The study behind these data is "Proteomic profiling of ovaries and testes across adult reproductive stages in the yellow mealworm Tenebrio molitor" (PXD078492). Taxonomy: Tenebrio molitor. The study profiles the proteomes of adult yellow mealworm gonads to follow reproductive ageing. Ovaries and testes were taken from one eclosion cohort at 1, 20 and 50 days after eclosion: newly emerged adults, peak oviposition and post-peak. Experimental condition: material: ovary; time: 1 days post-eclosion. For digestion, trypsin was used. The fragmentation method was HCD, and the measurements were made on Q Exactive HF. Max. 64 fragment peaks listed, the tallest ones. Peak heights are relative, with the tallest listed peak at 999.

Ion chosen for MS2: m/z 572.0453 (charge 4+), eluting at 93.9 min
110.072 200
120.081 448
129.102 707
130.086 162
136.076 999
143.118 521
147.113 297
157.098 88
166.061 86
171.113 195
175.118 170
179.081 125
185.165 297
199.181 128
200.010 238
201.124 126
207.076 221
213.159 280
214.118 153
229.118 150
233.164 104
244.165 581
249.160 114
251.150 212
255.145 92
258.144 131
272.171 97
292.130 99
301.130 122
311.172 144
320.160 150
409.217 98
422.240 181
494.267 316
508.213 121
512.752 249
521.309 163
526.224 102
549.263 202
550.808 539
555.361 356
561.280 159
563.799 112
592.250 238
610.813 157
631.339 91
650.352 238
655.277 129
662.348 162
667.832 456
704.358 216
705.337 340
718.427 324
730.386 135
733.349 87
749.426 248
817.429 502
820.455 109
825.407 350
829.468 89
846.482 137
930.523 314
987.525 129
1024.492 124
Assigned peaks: 147.113 y1, 422.240 y3, 521.309 y4, 650.352 y5, 749.426 y6, 820.455 y7, 631.339 y11 2+, 251.150 b2, 1024.492 b9, 512.752 b9 2+, 561.280 b10 2+, 610.813 b11 2+, 667.832 b12 2+, 733.349 b13 2+, 129.102 y1-H2O, 130.086 y1-NH3, 258.144 y2-NH3, 311.172 internal-PVN, 110.072 Imm-H, 120.081 Imm-F
Likeliest peptide: IHGVDHHIDPVNMAVEVFQK - 0.99
Modified residues: none; Formula: C102H157N29O29S; Error: +4.3 ppm; Explained intensity: 31%; Bonds covered: 11 of 19; Measured neutral mass: 2284.152 Da